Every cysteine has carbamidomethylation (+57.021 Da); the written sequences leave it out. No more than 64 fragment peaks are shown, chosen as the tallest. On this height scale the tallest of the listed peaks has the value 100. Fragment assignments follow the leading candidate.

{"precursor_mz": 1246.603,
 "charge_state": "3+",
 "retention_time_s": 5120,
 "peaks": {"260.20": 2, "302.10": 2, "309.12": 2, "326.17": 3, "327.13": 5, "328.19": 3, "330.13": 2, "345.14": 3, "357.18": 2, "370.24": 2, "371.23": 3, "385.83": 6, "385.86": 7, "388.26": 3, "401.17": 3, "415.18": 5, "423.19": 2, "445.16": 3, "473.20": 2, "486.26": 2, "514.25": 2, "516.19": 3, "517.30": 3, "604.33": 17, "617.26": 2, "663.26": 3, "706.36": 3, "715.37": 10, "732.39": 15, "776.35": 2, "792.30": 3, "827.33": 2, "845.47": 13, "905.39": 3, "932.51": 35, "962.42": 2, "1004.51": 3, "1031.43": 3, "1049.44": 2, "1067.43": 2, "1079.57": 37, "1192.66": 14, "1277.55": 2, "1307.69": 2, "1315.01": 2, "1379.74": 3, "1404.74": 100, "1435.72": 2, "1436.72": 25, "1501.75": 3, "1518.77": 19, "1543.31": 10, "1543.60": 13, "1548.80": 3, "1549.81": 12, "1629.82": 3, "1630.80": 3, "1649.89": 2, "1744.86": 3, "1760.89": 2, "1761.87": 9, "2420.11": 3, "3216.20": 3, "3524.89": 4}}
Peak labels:
1404.74  y(12)
1079.57  y(9)
932.51  y(8)
1518.77  y(13)
604.33  y(5)
732.39  y(6)
1192.66  y(10)
845.47  y(7)
715.37  y(6)-17
415.18  b(4)
327.13  internal-NPD
388.26  y(3)
401.17  internal-ADDV
371.23  y(3)-17
1031.43  b(10)-18
905.39  b(8)
326.17  internal-PDI
345.14  internal-QDT
1629.82  y(14)-17
1501.75  y(13)-17
517.30  y(4)
445.16  internal-DDVD
1307.69  y(11)
1760.89  y(15)
260.20  y(2)
357.18  internal-LQD
1049.44  b(10)
370.24  y(3)-18
962.42  b(9)
776.35  b(7)
486.26  a(5)
302.10  internal-ADD
514.25  b(5)
330.13  internal-DDV
473.20  internal-QSEQ
Putative peptide: IADDVDFEGSVQMLQDTINQNPDIFSIQSEQLK
Posterior probability: 99%
Modifications: none; Elemental formula: C161H253N41O59S; Theoretical neutral mass: 3736.7778 Da; Explained intensity: 70%; Bond coverage: 19 of 32

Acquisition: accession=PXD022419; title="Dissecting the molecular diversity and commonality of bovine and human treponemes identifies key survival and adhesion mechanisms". Sample details: organism: Treponema phagedenis; material: cell pellet. The digest was prepared with trypsin. Instrument for these spectra: Q Exactive.